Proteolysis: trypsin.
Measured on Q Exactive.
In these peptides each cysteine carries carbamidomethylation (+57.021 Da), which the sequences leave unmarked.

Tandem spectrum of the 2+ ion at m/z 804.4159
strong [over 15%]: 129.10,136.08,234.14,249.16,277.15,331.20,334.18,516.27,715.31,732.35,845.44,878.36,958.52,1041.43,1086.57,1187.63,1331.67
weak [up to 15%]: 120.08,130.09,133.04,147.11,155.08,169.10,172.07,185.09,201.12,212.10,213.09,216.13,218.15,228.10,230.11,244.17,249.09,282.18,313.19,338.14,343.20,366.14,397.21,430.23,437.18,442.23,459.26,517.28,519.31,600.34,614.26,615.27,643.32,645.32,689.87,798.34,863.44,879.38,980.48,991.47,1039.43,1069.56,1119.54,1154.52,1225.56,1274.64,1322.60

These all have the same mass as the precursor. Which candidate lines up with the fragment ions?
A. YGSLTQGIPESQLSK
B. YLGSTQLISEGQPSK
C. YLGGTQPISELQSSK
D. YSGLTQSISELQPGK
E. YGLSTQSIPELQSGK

B - YLGSTQLISEGQPSK.

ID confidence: 99%
Peak labels:
136.08  Imm-Y
331.20  y3
249.16  a2
732.35  y7
845.44  y8
1331.67  y13
958.52  y9
277.15  b2
516.27  y5
129.10  y1-H2O
234.14  y2
1187.63  y11
1086.57  y10
334.18  b3
147.11  y1
230.11  int(TQ)
130.09  y1-NH3
442.23  y4-NH3
645.32  y6
1069.56  y10-NH3
313.19  y3-H2O
343.20  int(TQL)
1274.64  y12
185.09  int(PS)
212.10  int(TQ-H2O)
459.26  y4
216.13  y2-H2O
430.23  int(STQL)
201.12  int(IS)